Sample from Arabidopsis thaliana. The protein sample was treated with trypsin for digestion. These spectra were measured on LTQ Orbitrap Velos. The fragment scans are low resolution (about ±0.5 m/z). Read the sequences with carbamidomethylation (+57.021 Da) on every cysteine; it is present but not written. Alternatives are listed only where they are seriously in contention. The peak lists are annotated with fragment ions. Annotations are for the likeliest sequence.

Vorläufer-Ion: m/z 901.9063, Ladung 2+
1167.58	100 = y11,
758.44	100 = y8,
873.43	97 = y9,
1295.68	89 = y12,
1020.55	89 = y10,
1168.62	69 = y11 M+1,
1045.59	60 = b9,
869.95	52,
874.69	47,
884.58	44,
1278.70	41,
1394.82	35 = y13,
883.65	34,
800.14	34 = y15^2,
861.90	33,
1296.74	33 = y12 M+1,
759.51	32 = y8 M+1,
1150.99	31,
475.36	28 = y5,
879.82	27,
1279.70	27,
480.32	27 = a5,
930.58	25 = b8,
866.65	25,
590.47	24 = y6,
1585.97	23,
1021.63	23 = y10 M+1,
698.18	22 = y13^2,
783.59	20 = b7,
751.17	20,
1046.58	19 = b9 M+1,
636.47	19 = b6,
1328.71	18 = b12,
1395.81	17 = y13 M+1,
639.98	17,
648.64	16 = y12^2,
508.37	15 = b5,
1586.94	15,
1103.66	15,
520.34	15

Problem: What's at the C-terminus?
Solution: Residue: lysine (K).

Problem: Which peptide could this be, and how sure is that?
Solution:
* GFGFVQFM[Oxidation]DPADAADAK (secure)

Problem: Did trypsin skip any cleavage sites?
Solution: There are none.

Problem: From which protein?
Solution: Serine/arginine-rich SC35-like splicing factor SCL33 (SCL33, Q9SEU4), residues 78 to 94 (not unique: other genes encoding it, 2).

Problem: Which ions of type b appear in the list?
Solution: b5, b6, b7, b8, b9 and b12.

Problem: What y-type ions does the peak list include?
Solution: y5, y6, y8, y9, y10, y11, y12, y13 and y15.